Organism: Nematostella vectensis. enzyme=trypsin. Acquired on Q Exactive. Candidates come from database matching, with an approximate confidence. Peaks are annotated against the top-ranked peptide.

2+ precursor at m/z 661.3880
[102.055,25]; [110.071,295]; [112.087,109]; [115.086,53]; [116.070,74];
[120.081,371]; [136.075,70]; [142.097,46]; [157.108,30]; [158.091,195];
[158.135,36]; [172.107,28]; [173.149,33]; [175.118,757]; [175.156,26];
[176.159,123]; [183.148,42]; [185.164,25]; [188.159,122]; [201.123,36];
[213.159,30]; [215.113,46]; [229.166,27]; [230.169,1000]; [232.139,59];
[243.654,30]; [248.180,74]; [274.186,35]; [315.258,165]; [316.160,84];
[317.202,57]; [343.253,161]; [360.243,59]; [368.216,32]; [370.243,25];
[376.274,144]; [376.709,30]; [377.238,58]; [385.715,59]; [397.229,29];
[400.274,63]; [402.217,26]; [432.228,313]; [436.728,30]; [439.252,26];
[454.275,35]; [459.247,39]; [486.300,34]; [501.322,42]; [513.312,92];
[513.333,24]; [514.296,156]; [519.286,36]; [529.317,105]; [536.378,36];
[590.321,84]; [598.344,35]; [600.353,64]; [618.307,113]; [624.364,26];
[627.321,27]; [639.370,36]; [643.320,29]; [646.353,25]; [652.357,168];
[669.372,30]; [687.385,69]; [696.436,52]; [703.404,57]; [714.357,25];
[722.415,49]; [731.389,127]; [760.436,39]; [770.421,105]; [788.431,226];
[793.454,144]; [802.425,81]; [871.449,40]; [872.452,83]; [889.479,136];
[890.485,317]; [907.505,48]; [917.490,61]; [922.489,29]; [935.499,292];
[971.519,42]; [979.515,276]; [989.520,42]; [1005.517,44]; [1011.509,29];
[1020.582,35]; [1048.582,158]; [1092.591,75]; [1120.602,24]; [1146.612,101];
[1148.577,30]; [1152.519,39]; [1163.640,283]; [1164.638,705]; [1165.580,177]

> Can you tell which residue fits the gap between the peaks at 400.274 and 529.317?
Observed difference: 129.043. Matching residue: glutamate (E). Residue mass: 129.043.

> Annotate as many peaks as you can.
102.06 Imm-E, 112.09 Imm-R-NH3, 120.08 Imm-F, 157.11 y1-H2O, 158.09 y1-NH3, 175.12 y1, 230.17 tag ion, 274.19 y2, 315.26 a1, 343.25 b1, 370.24 y3-NH3, 397.23 y7++, 400.27 b2, 501.32 a3, 529.32 b3, 600.35 b4, 669.37 b5-H2O, 687.39 b5, 722.42 y6, 760.44 a6, 770.42 b6-H2O, 788.43 b6, 793.45 y7, 907.51 a7, 917.49 b7-H2O, 922.49 y8, 935.50 b7, 979.52 y9, 1020.58 a8, 1048.58 b8

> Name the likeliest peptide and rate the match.
(tmt)-LGEASTFLVR - 0.99

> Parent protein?
Kazal-like domain-containing protein (NEMVEDRAFT_v1g183284, A7RY27), residues 514 to 523.

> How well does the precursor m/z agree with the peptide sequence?
The calculated m/z is 661.3875, so the error is +0.8 ppm.